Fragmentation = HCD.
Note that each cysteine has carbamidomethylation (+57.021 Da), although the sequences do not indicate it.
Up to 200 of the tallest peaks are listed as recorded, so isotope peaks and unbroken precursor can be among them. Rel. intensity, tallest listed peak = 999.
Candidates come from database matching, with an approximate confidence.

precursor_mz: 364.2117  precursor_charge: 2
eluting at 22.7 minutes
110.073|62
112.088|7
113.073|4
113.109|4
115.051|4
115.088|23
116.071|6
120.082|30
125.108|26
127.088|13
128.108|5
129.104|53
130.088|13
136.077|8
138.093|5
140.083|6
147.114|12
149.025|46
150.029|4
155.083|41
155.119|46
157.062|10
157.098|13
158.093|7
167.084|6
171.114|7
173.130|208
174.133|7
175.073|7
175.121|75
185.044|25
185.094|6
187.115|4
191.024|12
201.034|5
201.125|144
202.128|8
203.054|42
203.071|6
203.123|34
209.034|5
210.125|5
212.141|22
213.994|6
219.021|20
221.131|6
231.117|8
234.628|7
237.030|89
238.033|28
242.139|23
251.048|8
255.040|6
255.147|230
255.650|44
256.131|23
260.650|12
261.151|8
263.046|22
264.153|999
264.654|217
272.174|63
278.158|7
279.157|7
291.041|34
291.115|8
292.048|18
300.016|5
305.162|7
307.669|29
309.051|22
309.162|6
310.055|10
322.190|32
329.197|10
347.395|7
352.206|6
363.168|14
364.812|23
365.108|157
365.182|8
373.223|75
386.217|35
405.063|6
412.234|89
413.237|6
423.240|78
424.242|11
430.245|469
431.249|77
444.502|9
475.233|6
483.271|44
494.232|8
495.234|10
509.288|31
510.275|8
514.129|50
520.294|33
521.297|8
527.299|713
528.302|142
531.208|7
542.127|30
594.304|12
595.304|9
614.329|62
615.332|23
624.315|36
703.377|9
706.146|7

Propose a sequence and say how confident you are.
- LSPGTPR: very likely, 95%

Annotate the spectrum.
y1: 175.121
y2: 272.174
y3: 373.223
y4: 430.245
y5: 527.299
y5²⁺: 264.153
y6: 614.329
y6²⁺: 307.669
b2: 201.125
y1-NH3: 158.093
y2-NH3: 255.147
y4-H2O: 412.234
y5-H2O: 509.288
y5-NH3: 510.275
a2: 173.130
internal PG-CO: 127.088
internal PG: 155.083
internal SP-CO: 157.098
internal SP-H2O: 167.084
internal SP: 185.094
internal PGT: 256.131
immonium R-NH3: 112.088
a2 isotope: 174.133
b2 isotope: 202.128
y5²⁺ isotope: 264.654
y4-H2O isotope: 413.237
y4 isotope: 431.249
y5 isotope: 528.302
y6 isotope: 615.332

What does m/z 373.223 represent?
Assignment for m/z 373.223: y3, i.e. the last 3 residues (TPR), charge 1+.

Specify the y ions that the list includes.
y1, y2, y3, y4, y5 and y6.